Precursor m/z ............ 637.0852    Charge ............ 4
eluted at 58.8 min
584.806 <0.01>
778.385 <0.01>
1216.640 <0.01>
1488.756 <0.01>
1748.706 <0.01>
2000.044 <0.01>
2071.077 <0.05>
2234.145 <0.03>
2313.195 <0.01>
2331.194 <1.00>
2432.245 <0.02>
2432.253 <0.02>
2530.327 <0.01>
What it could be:
* LTPYADQLQTKIEENVEELRR | fairly confident
Chemical formula: C110H181N31O38 | Precursor mass error: -2.6 ppm | Explained intensity: 92% | Bonds covered: 5 of 20 | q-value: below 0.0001 | Protein match: Apolipoprotein A-IV (APOA4, Q32PJ2) | Location: 201-221 | Species: Bos taurus | Observed mass: 2544.312 Da | Order taken from the database: D6-R21
Annotated peaks: 2000.044: y16, 2071.077: y17, 2234.145: y18, 2331.194: y19, 2432.245: y20, 2313.195: y19-H2O

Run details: Origin (species): Bos taurus. Conditions of this sample: material: feces; setting: rewilded free-ranging herd, forest and coastal foraging; extract: microbial cell protein, in-gel tryptic digest. Proteins were subjected to digestion with trypsin. Tandem mass spectra were obtained on timsTOF Pro.